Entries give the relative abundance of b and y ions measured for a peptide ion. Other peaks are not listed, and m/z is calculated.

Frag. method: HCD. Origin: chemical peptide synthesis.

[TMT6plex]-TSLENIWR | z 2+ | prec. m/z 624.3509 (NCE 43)
175.119 (100%) [y1]
331.218 (29%) [b1]
361.198 (20%) [y2]
418.250 (57%) [b2]
474.282 (6%) [y3]
531.334 (49%) [b3]
588.325 (23%) [y4]
660.377 (95%) [b4]
717.368 (7%) [y5]
774.419 (76%) [b5]
830.452 (3%) [y6]
887.504 (5%) [b6]
917.484 (9%) [y7]

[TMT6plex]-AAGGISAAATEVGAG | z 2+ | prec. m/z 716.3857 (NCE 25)
147.076 (8%) [y2]
204.098 (12%) [y3]
301.207 (8%) [b1]
303.166 (42%) [y4]
372.244 (4%) [b2]
432.209 (8%) [y5]
533.257 (8%) [y6]
599.371 (42%) [b5]
686.403 (21%) [b6]
757.441 (46%) [b7]
828.478 (63%) [b8]
899.515 (100%) [b9]
1000.562 (33%) [b10]
1129.605 (58%) [b11]

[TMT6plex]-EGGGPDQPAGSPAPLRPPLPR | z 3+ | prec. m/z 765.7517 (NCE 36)
175.119 (18%) [y1]
272.172 (12%) [y2]
290.184 (2%) [y5 2+]
359.213 (19%) [b1]
368.235 (3%) [y6 2+]
416.234 (6%) [b2]
482.309 (2%) [y4]
530.277 (35%) [b4]
557.348 (19%) [y10 2+]
579.361 (43%) [y5]
600.864 (7%) [y11 2+]
627.330 (1%) [b5]
629.375 (7%) [y12 2+]
664.893 (1%) [y13 2+]
713.420 (30%) [y14 2+]
735.462 (1%) [y6]
742.357 (94%) [b6]
777.449 (100%) [y15 2+]
834.963 (2%) [y16 2+]
858.947 (16%) [b16 2+]
870.415 (75%) [b7]
883.489 (6%) [y17 2+]
907.473 (2%) [b17 2+]
912.000 (5%) [y18 2+]
940.510 (8%) [y19 2+]
945.599 (5%) [y8]
967.468 (2%) [b8]
969.021 (29%) [y20 2+]
1012.542 (8%) [b19 2+]
1038.505 (7%) [b9]
1061.068 (13%) [b20 2+]
1095.527 (7%) [b10]
1113.689 (12%) [y10]
1182.559 (11%) [b11]
1200.721 (2%) [y11]
1257.743 (5%) [y12]
1328.780 (3%) [y13]
1350.649 (4%) [b13]
1425.833 (3%) [y14]
1560.786 (1%) [b15]

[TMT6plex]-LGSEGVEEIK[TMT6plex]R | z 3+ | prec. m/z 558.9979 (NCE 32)
175.119 (63%) [y1]
266.692 (7%) [y2 2+]
323.234 (63%) [y3 2+]
343.254 (29%) [b1]
387.755 (100%) [y4 2+]
400.276 (7%) [b2]
487.308 (12%) [b3]
501.811 (4%) [y6 2+]
530.322 (89%) [y7 2+]
532.377 (3%) [y2]
594.843 (5%) [y8 2+]
616.350 (38%) [b4]
638.359 (8%) [y9 2+]
645.461 (2%) [y3]
666.870 (65%) [y10 2+]
673.372 (55%) [b5]
750.937 (59%) [b10 2+]
772.440 (28%) [b6]
901.483 (33%) [b7]
1030.525 (21%) [b8]
1059.636 (3%) [y7]
1143.609 (3%) [b9]
1332.732 (2%) [y10]

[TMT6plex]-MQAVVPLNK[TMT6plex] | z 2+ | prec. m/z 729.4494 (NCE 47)
361.211 (76%) [b1]
376.276 (29%) [y1]
489.269 (93%) [b2]
560.306 (100%) [b3]
603.403 (6%) [y3]
659.375 (45%) [b4]
700.456 (32%) [y4]
758.443 (8%) [b5]
799.524 (4%) [y5]

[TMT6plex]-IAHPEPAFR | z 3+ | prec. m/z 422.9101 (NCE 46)
175.119 (42%) [y1]
245.642 (3%) [y4 2+]
276.179 (3%) [b3 2+]
322.187 (9%) [y2]
343.254 (100%) [b1]
393.224 (13%) [y3]
414.291 (79%) [b2]
490.277 (45%) [y4]
551.350 (11%) [b3]
619.320 (3%) [y5]
716.373 (3%) [y6]

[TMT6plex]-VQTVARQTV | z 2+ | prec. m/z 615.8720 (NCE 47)
118.086 (16%) [y1]
219.134 (15%) [y2]
329.239 (76%) [b1]
347.193 (4%) [y3]
442.779 (21%) [b6 2+]
457.297 (77%) [b2]
503.294 (10%) [y4]
506.809 (2%) [b7 2+]
557.333 (7%) [b8 2+]
558.345 (100%) [b3]
574.331 (15%) [y5]
657.413 (48%) [b4]
673.399 (7%) [y6]
728.450 (25%) [b5]
774.447 (9%) [y7]
902.505 (18%) [y8]

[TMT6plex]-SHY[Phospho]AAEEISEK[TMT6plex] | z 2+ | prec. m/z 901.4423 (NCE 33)
317.202 (69%) [b1]
376.276 (100%) [y1]
454.261 (47%) [b2]
505.318 (25%) [y2]
549.229 (6%) [b7 2+]
592.350 (82%) [y3]
697.291 (40%) [b3]
705.434 (45%) [y4]
743.345 (23%) [y10 2+]
768.328 (26%) [b4]
834.477 (40%) [y5]
839.365 (22%) [b5]
963.520 (24%) [y6]
968.408 (27%) [b6]
1034.557 (30%) [y7]
1097.450 (33%) [b7]
1105.594 (38%) [y8]
1210.534 (21%) [b8]
1348.624 (23%) [y9]
1426.609 (8%) [b10]
1485.682 (16%) [y10]

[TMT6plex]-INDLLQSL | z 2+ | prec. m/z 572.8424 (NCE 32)
132.102 (16%) [y1]
219.134 (40%) [y2]
343.254 (5%) [b1]
347.193 (5%) [y3]
457.297 (4%) [b2]
572.324 (84%) [b3]
685.408 (100%) [b4]
798.492 (84%) [b5]
926.551 (33%) [b6]
1013.583 (2%) [b7]

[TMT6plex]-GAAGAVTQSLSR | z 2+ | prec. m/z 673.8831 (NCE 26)
175.119 (84%) [y1]
262.151 (12%) [y2]
287.192 (36%) [b1]
358.229 (59%) [b2]
375.235 (7%) [y3]
429.266 (49%) [b3]
462.267 (13%) [y4]
486.287 (20%) [b4]
557.324 (54%) [b5]
590.326 (9%) [y5]
656.393 (100%) [b6]

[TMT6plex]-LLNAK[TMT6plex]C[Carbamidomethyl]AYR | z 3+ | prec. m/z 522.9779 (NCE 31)
175.119 (100%) [y1]
499.842 (50%) [b5 2+]
612.840 (50%) [y8 2+]
615.376 (100%) [b7 2+]
696.907 (100%) [b8 2+]

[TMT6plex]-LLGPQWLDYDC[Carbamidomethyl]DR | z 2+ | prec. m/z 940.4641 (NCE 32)
175.119 (54%) [y1]
290.146 (5%) [y2]
343.254 (100%) [b1]
450.177 (68%) [y3]
456.338 (47%) [b2]
513.360 (32%) [b3]
565.203 (6%) [y4]
610.413 (1%) [b4]
728.267 (59%) [y5]
738.471 (22%) [b5]
843.294 (9%) [y6]
924.550 (8%) [b6]